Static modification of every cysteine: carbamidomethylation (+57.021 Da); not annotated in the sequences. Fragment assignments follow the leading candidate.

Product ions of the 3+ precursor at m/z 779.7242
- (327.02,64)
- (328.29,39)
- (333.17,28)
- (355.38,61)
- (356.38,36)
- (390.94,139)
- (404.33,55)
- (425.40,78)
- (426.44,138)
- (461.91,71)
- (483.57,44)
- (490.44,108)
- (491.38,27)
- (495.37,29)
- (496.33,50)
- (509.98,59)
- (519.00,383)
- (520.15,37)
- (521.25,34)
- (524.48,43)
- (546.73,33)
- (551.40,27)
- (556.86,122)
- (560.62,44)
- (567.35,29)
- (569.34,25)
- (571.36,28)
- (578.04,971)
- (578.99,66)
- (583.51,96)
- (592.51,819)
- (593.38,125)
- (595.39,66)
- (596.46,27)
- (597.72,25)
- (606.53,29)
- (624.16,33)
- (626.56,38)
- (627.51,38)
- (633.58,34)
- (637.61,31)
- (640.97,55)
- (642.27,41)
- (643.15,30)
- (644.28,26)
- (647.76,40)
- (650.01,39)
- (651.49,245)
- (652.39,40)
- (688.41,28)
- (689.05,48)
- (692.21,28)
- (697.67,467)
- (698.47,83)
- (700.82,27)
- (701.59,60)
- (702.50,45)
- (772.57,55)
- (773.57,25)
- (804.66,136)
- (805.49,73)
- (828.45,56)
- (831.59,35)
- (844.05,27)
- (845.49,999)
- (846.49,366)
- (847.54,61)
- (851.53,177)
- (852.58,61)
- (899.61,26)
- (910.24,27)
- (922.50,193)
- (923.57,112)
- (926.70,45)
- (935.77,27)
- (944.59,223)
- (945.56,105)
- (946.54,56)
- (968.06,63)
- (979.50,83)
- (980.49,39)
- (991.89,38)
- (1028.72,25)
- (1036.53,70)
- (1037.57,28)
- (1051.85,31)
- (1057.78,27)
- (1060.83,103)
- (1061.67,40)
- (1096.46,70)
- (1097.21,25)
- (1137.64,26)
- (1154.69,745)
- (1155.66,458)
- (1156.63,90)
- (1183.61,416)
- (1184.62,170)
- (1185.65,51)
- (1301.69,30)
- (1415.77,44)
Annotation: 390.94 = b10 2+, 404.33 = y4, 426.44 = b11 2+, 490.44 = b13 2+, 519.00 = b14 2+, 524.48 = b6, 578.04 = y11 2+, 583.51 = b15-H2O 2+, 592.51 = b15 2+, 595.39 = b7, 596.46 = b7 13C, 640.97 = b16 2+, 651.49 = y12 2+, 697.67 = b17 2+, 804.66 = b19 2+, 828.45 = y8-NH3, 845.49 = y8, 846.49 = y8 13C, 851.53 = b11, 852.58 = b11 13C, 922.50 = b12, 923.57 = b12 13C, 944.59 = y9, 945.56 = y9 13C, 979.50 = b13, 980.49 = b13 13C, 1036.53 = b14, 1037.57 = b14 13C, 1060.83 = b24 2+, 1137.64 = y11-NH3, 1154.69 = y11, 1155.66 = y11 13C, 1183.61 = b15, 1184.62 = b15 13C, 1301.69 = y12, 1415.77 = y14
Top candidate: RGAAPAAGGAAAGGM(ox)PLVDPNDSVAK (confident, 99%)
Mods: oxidation on M15
Error: -1.5 ppm
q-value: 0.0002
Taxon: Bdellovibrio bacteriovorus
Measured neutral mass: 2336.151 Da

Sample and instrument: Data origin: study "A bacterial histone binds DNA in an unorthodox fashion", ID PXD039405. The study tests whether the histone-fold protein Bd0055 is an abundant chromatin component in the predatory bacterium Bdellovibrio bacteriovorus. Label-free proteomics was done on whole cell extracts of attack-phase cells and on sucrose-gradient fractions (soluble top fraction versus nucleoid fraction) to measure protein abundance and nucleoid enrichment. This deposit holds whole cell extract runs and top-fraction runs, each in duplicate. Sample conditions: organism: Bdellovibrio bacteriovorus; material: cells; extract: sucrose gradient top fraction (soluble cytosolic proteins); method: LTQ Orbitrap Velos, CID, 120 min stepped gradient. Proteolysis was carried out with trypsin. The experiment used CID for fragmentation. Fragment masses are of low resolution, good to about 0.5 m/z.